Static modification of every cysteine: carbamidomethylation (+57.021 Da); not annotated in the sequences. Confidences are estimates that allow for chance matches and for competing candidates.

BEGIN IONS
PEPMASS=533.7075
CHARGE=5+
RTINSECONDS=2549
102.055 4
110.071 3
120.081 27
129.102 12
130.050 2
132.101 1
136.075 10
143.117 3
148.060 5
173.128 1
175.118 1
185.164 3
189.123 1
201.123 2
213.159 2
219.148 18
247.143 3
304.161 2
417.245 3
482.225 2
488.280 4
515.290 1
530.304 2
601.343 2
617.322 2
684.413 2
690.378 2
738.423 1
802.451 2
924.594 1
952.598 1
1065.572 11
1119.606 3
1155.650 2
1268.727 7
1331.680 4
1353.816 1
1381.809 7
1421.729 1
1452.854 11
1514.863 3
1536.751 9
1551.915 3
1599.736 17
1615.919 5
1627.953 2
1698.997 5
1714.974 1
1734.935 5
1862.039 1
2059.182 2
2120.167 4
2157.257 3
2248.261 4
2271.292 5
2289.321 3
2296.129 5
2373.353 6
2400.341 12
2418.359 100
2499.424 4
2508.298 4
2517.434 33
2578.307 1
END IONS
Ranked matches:
  FVGIKKKEERADLIAYLKKATNE: 0.99
Modifications: none; Precursor mass error: +0.0 ppm; Intensity explained: 62%; Backbone bonds with an ion: 12 of 22; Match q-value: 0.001; Observed mass: 2663.501 Da; Stretches of unproven order: F1-V2, K6-E8, R10-L13, K18-N22
Ions assigned: y1 148.060, y6 690.378, y15 1734.935, y18 2120.167, y19 2248.261, y21 2418.359, b2 247.143, b3 304.161, b4 417.245, b9++ 530.304, b13 1514.863, b14 1627.953, b15 1698.997, b16 1862.039, b22 2517.434, y1-H2O 130.050, y21-H2O 2400.341, b11-H2O 1268.727, b22-H2O 2499.424, a2 219.148, immonium E 102.055, immonium F 120.081, immonium Y 136.075

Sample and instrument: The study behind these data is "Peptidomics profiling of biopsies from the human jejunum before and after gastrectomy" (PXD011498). The sample was obtained from Homo sapiens. Experimental condition: material: jejunum biopsy tissue; extract: peptides, guanidine HCl homogenate, acetonitrile precipitation, HLB solid phase extraction, reduced and alkylated. Digestion: none; peptides measured without protease treatment. For these measurements the instrument was Q Exactive.